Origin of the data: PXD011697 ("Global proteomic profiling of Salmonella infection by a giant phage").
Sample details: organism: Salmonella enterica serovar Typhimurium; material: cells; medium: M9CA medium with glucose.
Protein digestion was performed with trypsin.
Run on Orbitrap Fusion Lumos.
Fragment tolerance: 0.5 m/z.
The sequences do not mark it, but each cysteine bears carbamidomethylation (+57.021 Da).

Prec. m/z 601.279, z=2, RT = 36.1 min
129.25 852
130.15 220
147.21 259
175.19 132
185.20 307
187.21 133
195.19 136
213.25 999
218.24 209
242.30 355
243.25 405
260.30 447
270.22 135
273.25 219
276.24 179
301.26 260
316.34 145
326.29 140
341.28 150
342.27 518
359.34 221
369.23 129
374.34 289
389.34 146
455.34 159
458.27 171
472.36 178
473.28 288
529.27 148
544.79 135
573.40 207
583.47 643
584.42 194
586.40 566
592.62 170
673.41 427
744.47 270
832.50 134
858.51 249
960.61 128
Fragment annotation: y1 +K (147.21) | y2 +A (218.24) | y4 +GV (374.34) | y6 +PD (586.40) | y7 +S (673.41) | y8 +A (744.47) | y9 +N (858.51) | b2 +[Delta:H(2)C(2)]-EG (213.25) | b4 +MN (458.27) | b5 +A (529.27) | y1-H2O (129.25) | y5-NH3 (472.36) | b2-H2O (195.19) | b3-H2O (326.29) | a2 (185.20) | a3 (316.34) | p-H2O++ (592.62)
Interpretation: [Delta:H(2)C(2)]-EGMNASPDGVAK - medium, 80%
Neutral mass: 1200.543 Da